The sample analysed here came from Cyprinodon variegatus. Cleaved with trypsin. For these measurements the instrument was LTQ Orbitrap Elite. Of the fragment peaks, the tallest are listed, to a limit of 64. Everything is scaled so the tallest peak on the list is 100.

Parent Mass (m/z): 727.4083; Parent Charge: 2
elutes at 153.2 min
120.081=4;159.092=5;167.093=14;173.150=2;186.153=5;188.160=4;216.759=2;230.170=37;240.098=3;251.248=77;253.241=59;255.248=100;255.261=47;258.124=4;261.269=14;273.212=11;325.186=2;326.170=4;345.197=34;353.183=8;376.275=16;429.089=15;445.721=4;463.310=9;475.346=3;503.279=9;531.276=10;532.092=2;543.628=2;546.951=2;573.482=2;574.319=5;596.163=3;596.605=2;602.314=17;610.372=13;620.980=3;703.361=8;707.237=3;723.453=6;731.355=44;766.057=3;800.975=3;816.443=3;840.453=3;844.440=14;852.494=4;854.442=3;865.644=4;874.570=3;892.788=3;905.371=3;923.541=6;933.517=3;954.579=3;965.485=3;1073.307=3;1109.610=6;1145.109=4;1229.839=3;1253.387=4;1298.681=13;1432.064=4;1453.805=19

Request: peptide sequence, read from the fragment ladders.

The precursor, m/z 727.4083 with charge state 2+, has neutral mass 1452.802 Da.

The y series is read from the C-terminus and starts from water plus a proton (19.018):
y1 376.275: +357.257 = K(+229.16)
y2 463.310: +87.035 = S
y3 610.372: +147.062 = F
y4 723.453: +113.081 = L/I
y5 852.494: +129.041 = E
y6 923.541: +71.047 = A
y7 1109.610: +186.069 = W
Step from the final y ion to the whole peptide (MH+): 344.20 = D with the terminal +229.16

Series: b; read from: N-terminus; start: a proton (1.007):
b1 345.197: +344.190 = D with the terminal +229.16
b2 531.276: +186.079 = W
b3 602.314: +71.038 = A
b4 731.355: +129.041 = E
b5 844.440: +113.085 = L/I
Delta mass, final b ion to full peptide (MH+ minus water): 591.36 = a gap (residues unknown)

Peptide match (+229.16)-DWAEIFSK(+229.16); calc. mass 1452.802 Da. Caveat: nothing in these steps tells L from I.

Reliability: almost certain, 99%
Interpreted peaks: 120.081 Imm-F, 159.092 Imm-W, 230.170 intact tag, 345.197 b1, 376.275 y1, 463.310 y2, 503.279 a2, 531.276 b2, 574.319 a3, 602.314 b3, 610.372 y3, 703.361 a4, 723.453 y4, 731.355 b4, 816.443 a5, 844.440 b5, 852.494 y5, 923.541 y6, 1109.610 y7, 1453.805 precursor